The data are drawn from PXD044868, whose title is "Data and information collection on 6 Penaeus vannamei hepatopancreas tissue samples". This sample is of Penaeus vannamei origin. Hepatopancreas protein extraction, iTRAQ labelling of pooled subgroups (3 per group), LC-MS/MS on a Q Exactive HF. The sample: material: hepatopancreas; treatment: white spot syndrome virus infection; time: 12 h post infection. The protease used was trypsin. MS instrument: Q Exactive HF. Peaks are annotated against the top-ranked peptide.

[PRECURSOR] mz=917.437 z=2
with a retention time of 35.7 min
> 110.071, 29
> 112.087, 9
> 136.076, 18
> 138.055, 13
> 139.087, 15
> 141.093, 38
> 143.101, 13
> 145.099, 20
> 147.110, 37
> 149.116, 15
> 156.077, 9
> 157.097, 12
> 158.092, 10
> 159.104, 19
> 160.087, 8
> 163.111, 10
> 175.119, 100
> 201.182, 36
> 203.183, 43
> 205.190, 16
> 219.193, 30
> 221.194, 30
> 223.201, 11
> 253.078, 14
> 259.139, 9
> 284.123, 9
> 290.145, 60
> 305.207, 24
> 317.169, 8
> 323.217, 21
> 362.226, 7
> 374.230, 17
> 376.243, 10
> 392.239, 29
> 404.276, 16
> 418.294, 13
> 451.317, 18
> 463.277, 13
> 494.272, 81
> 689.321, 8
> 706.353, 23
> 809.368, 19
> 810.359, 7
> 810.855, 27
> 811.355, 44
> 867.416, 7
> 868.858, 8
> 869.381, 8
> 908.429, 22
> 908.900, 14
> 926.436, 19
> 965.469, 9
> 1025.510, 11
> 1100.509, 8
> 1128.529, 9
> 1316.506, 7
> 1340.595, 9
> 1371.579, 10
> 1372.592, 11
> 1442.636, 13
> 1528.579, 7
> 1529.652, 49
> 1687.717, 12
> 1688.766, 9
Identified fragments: 175.12 = y1 +R | 494.27 = y4 +AFT | 706.35 = y6 +PD | 926.44 = y8 +GY | 1025.51 = y9 +V | 1371.58 = y12 +GC(cam)E | 1442.64 = y13 +A | 392.24 = b1 +(itraq8)-S | 463.28 = b2 +A | 809.37 = b5 +GC(cam)E | 908.43 = b6 +V | 965.47 = b7 +G | 1128.53 = b8 +Y | 1340.60 = b10 +PD | 158.09 = y1-NH3 | 259.14 = y2-NH3 | 689.32 = y6-NH3 | 284.12 = internal PDA | 112.09 = imm R-NH3 | 136.08 = imm Y | 1372.59 = y12 isotope
Peptide call: (itraq8)-SAGC(cam)EVGYPDAFTR
Reliability: confident, 99%
Also possible: none found
PTMs: an iTRAQ 8-plex tag on the N-terminus and carbamidomethylation on C4
Matched intensity: 35%
Cleavages seen: 8 of 13
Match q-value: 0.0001
Protein match: Chymotrypsin BII (P36178)
Termini: one end was not made by the enzyme